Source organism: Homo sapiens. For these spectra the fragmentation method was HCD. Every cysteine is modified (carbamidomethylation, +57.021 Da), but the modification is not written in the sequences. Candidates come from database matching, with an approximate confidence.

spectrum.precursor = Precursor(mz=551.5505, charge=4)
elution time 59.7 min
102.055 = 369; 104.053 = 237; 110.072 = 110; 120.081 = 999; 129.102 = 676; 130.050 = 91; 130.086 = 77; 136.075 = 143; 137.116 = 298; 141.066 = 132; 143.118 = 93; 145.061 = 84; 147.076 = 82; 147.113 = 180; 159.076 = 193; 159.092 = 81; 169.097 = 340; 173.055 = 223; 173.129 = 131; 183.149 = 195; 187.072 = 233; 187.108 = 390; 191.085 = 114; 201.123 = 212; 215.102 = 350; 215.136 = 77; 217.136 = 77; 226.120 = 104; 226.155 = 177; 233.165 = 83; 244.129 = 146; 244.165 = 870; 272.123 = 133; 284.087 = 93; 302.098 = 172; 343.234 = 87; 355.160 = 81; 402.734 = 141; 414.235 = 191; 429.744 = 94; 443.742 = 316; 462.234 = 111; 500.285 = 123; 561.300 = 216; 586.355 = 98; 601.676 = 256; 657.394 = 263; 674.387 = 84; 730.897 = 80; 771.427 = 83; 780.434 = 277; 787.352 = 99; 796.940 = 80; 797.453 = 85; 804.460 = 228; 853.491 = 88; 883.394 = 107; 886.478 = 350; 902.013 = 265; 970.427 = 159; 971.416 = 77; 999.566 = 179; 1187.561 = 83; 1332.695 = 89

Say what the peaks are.
- y1+ +K, 147.113
- y2+ +P, 244.165
- y3+ +V, 343.234
- y5+ +DK, 586.355
- y6+ +A, 657.394
- y7+ +F, 804.460
- y7++, 402.734
- y14++, 796.940
- y15++ +L, 853.491
- y16++ +P, 902.013
- y16+++, 601.676
- b2+ +VD, 215.102
- b3+ +G, 272.123
- y1-H2O+, 129.102
- y1-NH3+, 130.086
- y2-H2O+, 226.155
- a2+, 187.108
- a3+, 244.129
- internal DGE-H2O, 284.087
- internal DGE, 302.098
- internal ADKV, 414.235
- internal FADK, 462.234
- imm E, 102.055
- imm F, 120.081

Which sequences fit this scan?
VDGEPLGRVSFELFADKVPK, 99%

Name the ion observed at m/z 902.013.
m/z 902.013 is y16++: the last 16 residues (PLGRVSFELFADKVPK), charge 2+.